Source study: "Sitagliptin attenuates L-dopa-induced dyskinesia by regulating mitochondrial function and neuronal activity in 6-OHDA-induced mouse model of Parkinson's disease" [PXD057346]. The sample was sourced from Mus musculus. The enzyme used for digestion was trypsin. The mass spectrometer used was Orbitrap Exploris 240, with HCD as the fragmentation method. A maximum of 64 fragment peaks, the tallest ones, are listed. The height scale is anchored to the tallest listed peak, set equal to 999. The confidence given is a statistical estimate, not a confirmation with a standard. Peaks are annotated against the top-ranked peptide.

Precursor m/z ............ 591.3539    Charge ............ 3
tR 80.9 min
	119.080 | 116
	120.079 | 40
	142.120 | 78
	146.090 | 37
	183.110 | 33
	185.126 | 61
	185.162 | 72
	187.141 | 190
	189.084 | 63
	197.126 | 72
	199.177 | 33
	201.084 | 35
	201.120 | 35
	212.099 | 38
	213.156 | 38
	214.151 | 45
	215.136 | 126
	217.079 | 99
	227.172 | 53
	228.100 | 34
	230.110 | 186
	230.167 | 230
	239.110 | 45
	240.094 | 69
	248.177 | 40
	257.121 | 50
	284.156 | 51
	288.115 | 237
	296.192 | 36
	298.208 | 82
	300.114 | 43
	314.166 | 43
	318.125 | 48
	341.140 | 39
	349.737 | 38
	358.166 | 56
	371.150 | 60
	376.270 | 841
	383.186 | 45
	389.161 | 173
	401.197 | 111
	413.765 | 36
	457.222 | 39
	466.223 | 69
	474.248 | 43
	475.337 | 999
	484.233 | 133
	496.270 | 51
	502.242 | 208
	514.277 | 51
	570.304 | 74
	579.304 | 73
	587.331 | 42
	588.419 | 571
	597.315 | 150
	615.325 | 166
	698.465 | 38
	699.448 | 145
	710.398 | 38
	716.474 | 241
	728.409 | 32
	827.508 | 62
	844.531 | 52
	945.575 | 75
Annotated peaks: 376.270: y1, 475.337: y2, 588.419: y3, 716.474: y4, 844.531: y5, 945.575: y6, 215.136: b2, 502.242: b5, 615.325: b6, 728.409: b7, 698.465: y4-H2O, 699.448: y4-NH3, 827.508: y5-NH3, 197.126: b2-H2O, 284.156: b3-H2O, 484.233: b5-H2O, 597.315: b6-H2O, 710.398: b7-H2O, 187.141: a2, 474.248: a5, 587.331: a6, 183.110: int. VT-H2O, 185.126: int. AL, 185.162: int. LV-CO, 189.084: int. TS, 199.177: int. LL-CO, 201.084: int. EA, 201.120: int. VT, 212.099: int. TQ-H2O, 213.156: int. LV, 217.079: int. SE, 227.172: int. LL, 230.110: int. TQ, 257.121: int. QQ, 288.115: int. SEA, 298.208: int. ALL, 300.114: int. TSE-H2O, 314.166: int. EAL, 318.125: int. TSE, 358.166: int. TQQ, 389.161: int. TSEA, 401.197: int. SEAL, 230.167: cleaved tag
Likeliest peptide: ITSEALLVTQQLVK(+229.16)
Confidence in the match: 0.99
PTMs: a TMT 6/10/11-plex tag on K14
Precursor mass error: -14.6 ppm
Explained intensity: 85%
Backbone bonds with an ion: 10 of 13
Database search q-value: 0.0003
Protein: Cullin-associated NEDD8-dissociated protein 1 (Cand1, Q6ZQ38)
Position in protein: 535-548